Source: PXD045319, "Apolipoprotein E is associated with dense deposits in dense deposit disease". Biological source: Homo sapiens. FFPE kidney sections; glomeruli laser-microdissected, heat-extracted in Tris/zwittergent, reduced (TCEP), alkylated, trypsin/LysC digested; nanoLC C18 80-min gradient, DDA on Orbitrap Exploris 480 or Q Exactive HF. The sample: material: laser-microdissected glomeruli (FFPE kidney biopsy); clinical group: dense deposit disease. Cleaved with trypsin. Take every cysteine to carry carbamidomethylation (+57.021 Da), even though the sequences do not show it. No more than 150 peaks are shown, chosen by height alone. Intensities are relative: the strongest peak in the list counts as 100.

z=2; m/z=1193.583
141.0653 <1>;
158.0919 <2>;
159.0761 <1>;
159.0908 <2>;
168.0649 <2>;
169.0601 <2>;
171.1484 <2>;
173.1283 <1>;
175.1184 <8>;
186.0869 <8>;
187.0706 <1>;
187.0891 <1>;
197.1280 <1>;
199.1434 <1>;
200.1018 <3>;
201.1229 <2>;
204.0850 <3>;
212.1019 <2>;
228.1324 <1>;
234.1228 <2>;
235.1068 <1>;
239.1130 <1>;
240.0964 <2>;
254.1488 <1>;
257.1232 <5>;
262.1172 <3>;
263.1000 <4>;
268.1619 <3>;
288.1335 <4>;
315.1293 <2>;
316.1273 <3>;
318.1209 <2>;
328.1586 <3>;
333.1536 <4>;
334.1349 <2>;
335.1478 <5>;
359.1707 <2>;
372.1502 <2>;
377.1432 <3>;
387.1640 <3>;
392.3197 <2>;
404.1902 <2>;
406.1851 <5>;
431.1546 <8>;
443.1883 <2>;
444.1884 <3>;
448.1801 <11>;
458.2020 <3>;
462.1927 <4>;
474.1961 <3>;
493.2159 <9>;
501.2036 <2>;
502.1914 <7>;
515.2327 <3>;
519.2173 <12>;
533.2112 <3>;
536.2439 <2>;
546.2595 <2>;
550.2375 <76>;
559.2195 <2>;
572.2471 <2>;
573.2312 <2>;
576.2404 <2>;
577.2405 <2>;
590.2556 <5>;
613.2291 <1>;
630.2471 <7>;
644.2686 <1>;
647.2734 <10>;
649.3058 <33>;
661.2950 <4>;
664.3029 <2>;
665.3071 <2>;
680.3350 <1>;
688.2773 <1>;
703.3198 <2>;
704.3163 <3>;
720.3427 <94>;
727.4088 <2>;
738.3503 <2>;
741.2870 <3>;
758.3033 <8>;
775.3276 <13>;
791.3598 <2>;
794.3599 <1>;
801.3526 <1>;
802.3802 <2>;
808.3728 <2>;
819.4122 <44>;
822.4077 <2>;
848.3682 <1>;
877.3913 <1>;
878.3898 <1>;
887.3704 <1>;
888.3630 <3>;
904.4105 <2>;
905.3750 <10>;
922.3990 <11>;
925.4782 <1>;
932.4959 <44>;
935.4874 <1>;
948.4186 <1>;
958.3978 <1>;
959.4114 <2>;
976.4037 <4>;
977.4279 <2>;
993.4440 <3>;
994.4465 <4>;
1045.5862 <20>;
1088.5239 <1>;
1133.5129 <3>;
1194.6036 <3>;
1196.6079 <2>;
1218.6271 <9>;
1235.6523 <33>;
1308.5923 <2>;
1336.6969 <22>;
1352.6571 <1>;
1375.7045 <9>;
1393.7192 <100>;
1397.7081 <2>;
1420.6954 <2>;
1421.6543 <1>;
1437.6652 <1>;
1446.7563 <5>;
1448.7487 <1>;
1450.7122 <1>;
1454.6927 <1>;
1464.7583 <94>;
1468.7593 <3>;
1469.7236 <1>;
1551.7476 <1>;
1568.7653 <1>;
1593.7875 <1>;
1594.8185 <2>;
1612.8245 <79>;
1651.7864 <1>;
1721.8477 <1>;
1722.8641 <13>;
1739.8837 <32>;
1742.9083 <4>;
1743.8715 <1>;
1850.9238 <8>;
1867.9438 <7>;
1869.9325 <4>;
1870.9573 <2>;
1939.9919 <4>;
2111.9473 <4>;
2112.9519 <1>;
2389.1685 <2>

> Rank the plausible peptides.
ANFDAQQFAGTW(kyn)LLVAVGSACR, probability 90%

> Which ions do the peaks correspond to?
y13	1393.7192
y7	720.3427
y14	1464.7583
y5	550.2375
y9	932.4959
y8	819.4122
y11	1235.6523
y6	649.3058
y16	1739.8837
y12	1336.6969
y10	1045.5862
y16-NH3	1722.8641
b7	775.3276
b5	519.2173
b8	922.3990
b4	448.1801
b8-NH3	905.3750
b6	647.2734
y11-NH3	1218.6271
y13-H2O	1375.7045
y4	493.2159
b7-NH3	758.3033
b2	186.0869
b4-NH3	431.1546
y1	175.1184
y17-NH3	1850.9238
y17	1867.9438
b6-NH3	630.2471
b5-NH3	502.1914
int. QQ	257.1232
y3	406.1851
y2	335.1478
y14-H2O	1446.7563
int. FDAQ	462.1927
int. FD	263.1000
b9-NH3	976.4037
b3	333.1536
y5-NH3	533.2112
int. NFD	377.1432
b9	993.4440
int. NF	262.1172
int. AQQ	328.1586
b3-NH3	316.1273
int. AQ	200.1018
b5-H2O	501.2036
y2-NH3	318.1209
y8-NH3	802.3802
y7-NH3	703.3198
int. QQF	404.1902
int. DAQ	315.1293
immonium W	159.0908
b2-NH3	169.0601
int. DAQQ	443.1883
a2	158.0919
int. NF-CO	234.1228
int. DA	187.0706
int. FD-CO	235.1068
b2 iso1	187.0891
int. GT	159.0761
int. GT-H2O	141.0653
int. AVG	228.1324

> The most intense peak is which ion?
m/z 1393.7192 corresponds to y13, i.e. the last 13 residues (GTWLLVAVGSACR), charge 1+.

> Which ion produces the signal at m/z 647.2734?
The signal at m/z 647.2734 is annotated b6: the first 6 residues (ANFDAQ), charge 1+.

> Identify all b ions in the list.
b2, b3, b4, b5, b6, b7, b8 and b9.